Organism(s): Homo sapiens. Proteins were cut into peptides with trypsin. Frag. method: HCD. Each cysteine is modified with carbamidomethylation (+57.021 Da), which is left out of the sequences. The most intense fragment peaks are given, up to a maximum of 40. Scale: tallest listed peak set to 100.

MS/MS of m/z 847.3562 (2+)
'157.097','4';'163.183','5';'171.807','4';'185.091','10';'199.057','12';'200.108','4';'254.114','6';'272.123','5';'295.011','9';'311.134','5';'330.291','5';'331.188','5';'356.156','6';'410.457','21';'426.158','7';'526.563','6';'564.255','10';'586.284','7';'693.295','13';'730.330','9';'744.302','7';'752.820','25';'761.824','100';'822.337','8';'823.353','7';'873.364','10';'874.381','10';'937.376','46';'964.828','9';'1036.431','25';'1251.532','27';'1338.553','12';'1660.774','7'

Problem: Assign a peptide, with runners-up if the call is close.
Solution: GNPSSSQVDEEQM(ox)NR, probability 0.99

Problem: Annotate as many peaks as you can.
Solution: 157.097 (internal PS-CO) | 185.091 (internal PS) | 254.114 (internal PSS-H2O) | 272.123 (internal PSS) | 356.156 (b4) | 426.158 (b5-NH3) | 564.255 (y4) | 586.284 (internal PSSSQV) | 693.295 (y5) | 752.820 (y13-H2O++) | 761.824 (y13++) | 822.337 (y6) | 873.364 (y7-CH4SO) | 937.376 (y7) | 1036.431 (y8) | 1251.532 (y10) | 1338.553 (y11)